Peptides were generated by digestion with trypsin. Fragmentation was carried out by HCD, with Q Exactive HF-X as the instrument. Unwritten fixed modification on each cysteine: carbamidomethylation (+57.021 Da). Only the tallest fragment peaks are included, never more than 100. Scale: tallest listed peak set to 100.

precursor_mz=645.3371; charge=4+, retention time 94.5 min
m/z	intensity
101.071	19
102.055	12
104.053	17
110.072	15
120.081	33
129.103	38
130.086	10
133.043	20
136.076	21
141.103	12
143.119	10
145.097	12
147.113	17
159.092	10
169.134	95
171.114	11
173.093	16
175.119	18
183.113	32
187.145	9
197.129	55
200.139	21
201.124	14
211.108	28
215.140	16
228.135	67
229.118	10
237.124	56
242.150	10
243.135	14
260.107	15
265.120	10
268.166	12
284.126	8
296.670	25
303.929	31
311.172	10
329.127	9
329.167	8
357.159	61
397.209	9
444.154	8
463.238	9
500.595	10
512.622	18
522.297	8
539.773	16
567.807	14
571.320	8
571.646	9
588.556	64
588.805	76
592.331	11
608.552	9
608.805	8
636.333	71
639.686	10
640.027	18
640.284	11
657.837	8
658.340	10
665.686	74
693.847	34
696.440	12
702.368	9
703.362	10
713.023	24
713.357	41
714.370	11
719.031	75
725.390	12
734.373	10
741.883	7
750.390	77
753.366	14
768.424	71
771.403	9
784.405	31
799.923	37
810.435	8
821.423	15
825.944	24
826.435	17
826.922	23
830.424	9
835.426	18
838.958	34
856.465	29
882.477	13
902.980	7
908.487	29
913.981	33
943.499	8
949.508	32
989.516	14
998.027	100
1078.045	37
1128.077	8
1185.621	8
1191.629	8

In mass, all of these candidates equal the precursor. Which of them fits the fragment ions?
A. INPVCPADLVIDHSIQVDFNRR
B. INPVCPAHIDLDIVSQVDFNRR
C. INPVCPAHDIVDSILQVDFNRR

Result: A, INPVCPADLVIDHSIQVDFNRR. Matches among the b and y ions: 19 for A, 11 for B and 12 for C.

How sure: firm, 99%
Peaks accounted for:
  175.119 y1 +R
  592.331 y4 +FNR
  296.670 y4++
  567.807 y9++
  636.333 y10++ +H
  693.847 y11++ +D
  750.390 y12++ +I
  500.595 y12+++
  799.923 y13++ +V
  856.465 y14++ +L
  571.320 y14+++
  913.981 y15++ +D
  949.508 y16++ +A
  998.027 y17++ +P
  665.686 y17+++
  1078.045 y18++ +C
  719.031 y18+++
  784.405 y20+++ +PV
  588.556 y20++++
  228.135 b2 +IN
  741.883 y12-NH3++
  989.516 y17-NH3++
  211.108 b2-NH3
  734.373 b7-H2O
  200.139 a2
  284.126 internal-PAD
  311.172 internal-NPV
  329.127 internal-CPA
  357.159 internal-PVC
  397.209 internal-PADL
  444.154 internal-CPAD
  101.071 imm. Q
  110.072 imm. H
  120.081 imm. F
  133.043 imm. C(cam)
  588.805 y20++++ iso1